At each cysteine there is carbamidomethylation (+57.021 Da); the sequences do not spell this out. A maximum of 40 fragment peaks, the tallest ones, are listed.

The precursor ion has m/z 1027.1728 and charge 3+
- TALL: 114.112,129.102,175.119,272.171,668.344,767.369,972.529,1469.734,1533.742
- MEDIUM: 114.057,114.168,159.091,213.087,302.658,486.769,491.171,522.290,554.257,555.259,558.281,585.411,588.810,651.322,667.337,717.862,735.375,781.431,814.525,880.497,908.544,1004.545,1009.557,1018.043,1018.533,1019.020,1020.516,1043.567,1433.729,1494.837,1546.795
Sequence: EGAPTAVSHGLWLNIPDYDAPTQM[+15.9949]VKPR
Est. probability: 90%
Formula: C137H211N37O42S | Theoretical neutral mass: 3078.5233 Da | Mass error: -8.7 ppm | Matched intensity: 45% | Bond coverage: 7 of 27 | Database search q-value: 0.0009 | Protein: UDP-arabinopyranose mutase (LOC100838265, I1GQE9) | Residues: 166-193 | Residues the ladder does not order: E1-L11, W12-N14, P16-D19, P21-K26
Assigned peaks:
ion	m/z
Imm-W	159.091
y(1)	175.119
y(2)	272.171
y(8)^2	486.769
y(9)^2	522.290
y(13)-CH4SO^2	735.375
y(13)^2	767.369
y(8)	972.529
b(11)	1020.516
y(9)	1043.567
b(14)	1433.729
y(13)-CH4SO	1469.734
y(13)	1533.742
b(15)	1546.795

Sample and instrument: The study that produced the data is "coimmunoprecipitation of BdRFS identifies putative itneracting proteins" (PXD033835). Taxon: Brachypodium distachyon. Sample details: material: leaf; health: healthy; extract: co-immunoprecipitation eluate, in-gel trypsin digest. Enzyme: trypsin. Spectra were acquired by HCD fragmentation; the instrument was Q Exactive HF.